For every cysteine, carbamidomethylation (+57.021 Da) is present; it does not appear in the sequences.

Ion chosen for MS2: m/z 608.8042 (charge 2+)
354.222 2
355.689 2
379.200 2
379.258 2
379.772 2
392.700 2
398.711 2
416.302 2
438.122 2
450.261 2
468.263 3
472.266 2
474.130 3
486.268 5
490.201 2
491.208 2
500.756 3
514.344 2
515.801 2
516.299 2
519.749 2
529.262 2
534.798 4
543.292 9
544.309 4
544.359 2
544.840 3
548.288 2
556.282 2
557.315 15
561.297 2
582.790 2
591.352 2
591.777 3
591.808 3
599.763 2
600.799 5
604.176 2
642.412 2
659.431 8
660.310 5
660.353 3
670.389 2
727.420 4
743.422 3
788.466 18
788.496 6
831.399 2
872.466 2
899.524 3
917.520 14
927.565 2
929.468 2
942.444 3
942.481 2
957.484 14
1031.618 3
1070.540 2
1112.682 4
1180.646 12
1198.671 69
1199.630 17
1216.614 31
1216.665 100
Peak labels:
m/z 490.20: b_4
m/z 543.29: y_10^2+
m/z 557.32: y_5
m/z 660.31: b_6
m/z 670.39: y_6
m/z 727.42: y_7
m/z 942.44: b_9
m/z 957.48: y_9
m/z 1216.61: p
Ranked matches:
- MKDDGLGPQQK, probability 0.90
Modifications: none; Formula: C50H85N15O18S; Intensity explained: 19%; Bond coverage: 6 of 10; Neutral mass: 1215.594 Da; Order not shown by the fragments: G7-Q9, Q10-K11

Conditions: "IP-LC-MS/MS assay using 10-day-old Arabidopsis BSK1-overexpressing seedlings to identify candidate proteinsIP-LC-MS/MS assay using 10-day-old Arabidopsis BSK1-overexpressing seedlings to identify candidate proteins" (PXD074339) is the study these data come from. The sample comes from Arabidopsis thaliana. Proteins were proteolysed with trypsin. MS instrument: timsTOF Pro | fragmentation: CID.